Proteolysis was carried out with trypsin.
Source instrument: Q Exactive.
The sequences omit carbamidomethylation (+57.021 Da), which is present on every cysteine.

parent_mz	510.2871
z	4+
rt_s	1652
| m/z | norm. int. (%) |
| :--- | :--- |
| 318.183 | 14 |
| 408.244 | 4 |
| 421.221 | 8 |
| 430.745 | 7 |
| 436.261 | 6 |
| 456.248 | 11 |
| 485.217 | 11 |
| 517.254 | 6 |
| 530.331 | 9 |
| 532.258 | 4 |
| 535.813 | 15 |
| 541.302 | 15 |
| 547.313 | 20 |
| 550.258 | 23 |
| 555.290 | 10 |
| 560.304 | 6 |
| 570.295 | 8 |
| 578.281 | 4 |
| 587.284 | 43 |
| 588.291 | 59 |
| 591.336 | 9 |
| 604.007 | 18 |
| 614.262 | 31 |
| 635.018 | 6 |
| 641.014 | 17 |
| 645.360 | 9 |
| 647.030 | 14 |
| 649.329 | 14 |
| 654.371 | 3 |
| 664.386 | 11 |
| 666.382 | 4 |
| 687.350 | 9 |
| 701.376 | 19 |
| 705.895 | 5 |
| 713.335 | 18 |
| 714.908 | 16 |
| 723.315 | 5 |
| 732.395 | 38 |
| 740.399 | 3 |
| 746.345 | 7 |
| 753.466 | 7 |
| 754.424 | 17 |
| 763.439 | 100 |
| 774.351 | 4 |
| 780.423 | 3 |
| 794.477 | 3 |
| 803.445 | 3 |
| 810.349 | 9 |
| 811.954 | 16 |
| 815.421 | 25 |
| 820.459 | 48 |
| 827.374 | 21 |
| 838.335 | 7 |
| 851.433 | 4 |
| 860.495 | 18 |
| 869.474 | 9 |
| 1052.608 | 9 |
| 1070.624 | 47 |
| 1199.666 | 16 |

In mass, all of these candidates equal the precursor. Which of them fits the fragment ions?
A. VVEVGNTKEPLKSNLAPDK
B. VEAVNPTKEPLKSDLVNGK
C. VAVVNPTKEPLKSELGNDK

Answer: B

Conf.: confident, 99%
Annotation: 318.183 y3, 430.745 y8^2, 436.261 b12^3, 456.248 PTKE internal, 530.331 y5, 535.813 y10^2, 541.302 b15^3, 547.313 y15^3, 591.336 y11-H2O^2, 604.007 y17^3, 645.360 y6, 647.030 y18^3, 664.386 y12^2, 666.382 PTKEPL internal, 705.895 y13-H2O^2, 714.908 y13^2, 732.395 y7, 754.424 y14-H2O^2, 763.439 y14^2, 811.954 y15-NH3^2, 820.459 y15^2, 860.495 y8, 1052.608 y10-H2O, 1070.624 y10, 1199.666 y11
Probable second peptide in the scan: AGHPPGAINVEM[Oxidation]YR (3+), giving 485.217 y3, 517.254 b6, 588.291 b7, 614.262 y4, 701.376 b8, 713.335 y5, 815.421 b9, 827.374 y6